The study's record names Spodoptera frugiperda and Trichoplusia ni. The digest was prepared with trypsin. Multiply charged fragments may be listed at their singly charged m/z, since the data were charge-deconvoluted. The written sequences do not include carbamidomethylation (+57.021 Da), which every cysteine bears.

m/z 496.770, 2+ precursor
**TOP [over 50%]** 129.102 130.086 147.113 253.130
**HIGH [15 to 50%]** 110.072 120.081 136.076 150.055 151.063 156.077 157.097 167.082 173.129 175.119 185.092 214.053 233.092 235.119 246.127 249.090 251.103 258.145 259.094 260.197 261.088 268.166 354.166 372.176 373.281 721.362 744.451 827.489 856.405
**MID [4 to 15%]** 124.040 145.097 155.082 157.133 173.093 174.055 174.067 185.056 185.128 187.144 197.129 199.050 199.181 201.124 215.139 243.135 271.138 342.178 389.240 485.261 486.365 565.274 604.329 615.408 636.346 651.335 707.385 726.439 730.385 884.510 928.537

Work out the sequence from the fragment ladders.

Precursor m/z 496.770 at 2+ works out to 991.525 Da neutral mass.

Start at 19.018 (water plus a proton) and follow the y series from the C-terminus:
y1 147.113: +128.095 = K
y2 260.197: +113.084 = L/I
y3 373.281: +113.084 = L/I
y4 486.365: +113.084 = L/I
y5 615.408: +129.043 = E
y6 744.451: +129.043 = E
MH+ exceeds the last y ion by 248.08, corresponding to a gap that may be M(+15.99) + T (this step gives no order)

These steps get as far as <248.08>EELLLK, leaving the gaps open. L stands for leucine or isoleucine, which have the same mass.

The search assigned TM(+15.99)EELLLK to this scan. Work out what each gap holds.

TM(+15.99) accounts for the 248.08 gap (calc. 248.083).
Peptide mass: 991.526 Da (calculated).

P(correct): 99%
Peak labels:
| m/z | ion |
|---|---|
| 147.113 | y1 |
| 260.197 | y2 |
| 373.281 | y3 |
| 486.365 | y4 |
| 615.408 | y5 |
| 744.451 | y6 |
| 249.090 | b2 |
| 129.102 | y1-H2O |
| 130.086 | y1-NH3 |
| 726.439 | y6-H2O |
| 827.489 | y7-CH4SO |
| 185.092 | b2-CH4SO |
| 354.166 | int. EEL-H2O |
| 372.176 | int. EEL |
| 485.261 | int. EELL |